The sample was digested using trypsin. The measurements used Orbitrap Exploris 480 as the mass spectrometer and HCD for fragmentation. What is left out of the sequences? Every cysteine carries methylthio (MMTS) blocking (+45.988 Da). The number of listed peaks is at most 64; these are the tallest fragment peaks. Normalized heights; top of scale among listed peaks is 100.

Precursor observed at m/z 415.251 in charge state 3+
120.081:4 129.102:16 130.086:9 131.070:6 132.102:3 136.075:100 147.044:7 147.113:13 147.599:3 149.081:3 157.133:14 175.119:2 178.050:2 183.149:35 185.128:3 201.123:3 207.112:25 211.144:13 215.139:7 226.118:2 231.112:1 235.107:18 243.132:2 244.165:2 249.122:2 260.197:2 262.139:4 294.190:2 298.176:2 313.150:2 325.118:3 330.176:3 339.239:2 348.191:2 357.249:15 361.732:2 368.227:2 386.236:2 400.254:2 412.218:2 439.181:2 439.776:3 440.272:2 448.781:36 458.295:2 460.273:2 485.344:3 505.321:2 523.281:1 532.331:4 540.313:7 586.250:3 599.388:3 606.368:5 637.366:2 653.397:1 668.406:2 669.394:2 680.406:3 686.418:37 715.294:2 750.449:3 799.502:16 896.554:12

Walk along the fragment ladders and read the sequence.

The precursor appears at m/z 415.251 with charge 3+; its neutral mass is 1242.731 Da.

We read the y series from the C-terminus, starting from water plus a proton (19.018):
y1 147.113: +128.095 = K
y2 260.197: +113.084 = L/I
y3 357.249: +97.052 = P
y4 485.344: +128.095 = K
y5 599.388: +114.044 = N
y6 686.418: +87.030 = S
y7 799.502: +113.084 = L/I
y8 896.554: +97.052 = P
Last y ion to whole peptide (MH+): 347.18 = an open gap

Stepping through the b ions from the N-terminus, beginning from a proton (1.007):
b2 235.107: +234.100 = maybe A + Y, or F + S, or H + P; order not shown
b3 348.191: +113.084 = L/I

Combined: [gap 234.100]LPLSNKPLK. These steps give only the mass of each gap. Mass does not tell L from I, so L stands for either.

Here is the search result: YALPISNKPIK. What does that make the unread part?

YA accounts for the 234.100 gap (calc. 234.100).
The peptide's calculated mass is 1242.734 Da.

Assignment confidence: near certain, 99%
What each peak is:
- 129.102: y1-H2O
- 130.086: y1-NH3
- 136.075: imm. Y
- 147.113: y1
- 157.133: internal AL-CO
- 183.149: internal LP-CO
- 185.128: internal AL
- 201.123: internal IS
- 207.112: a2
- 211.144: internal LP
- 235.107: b2
- 260.197: y2
- 298.176: internal PIS
- 330.176: internal SNK
- 339.239: y3-H2O
- 348.191: b3
- 357.249: y3
- 400.254: y7(2+)
- 412.218: internal PISN
- 439.776: y8-H2O(2+)
- 440.272: y8-NH3(2+)
- 448.781: y8(2+)
- 485.344: y4
- 505.321: y9(2+)
- 532.331: y10-NH3(2+)
- 540.313: b5-H2O
- 599.388: y5
- 637.366: internal PISNKP
- 668.406: y6-H2O
- 669.394: y6-NH3
- 686.418: y6
- 799.502: y7
- 896.554: y8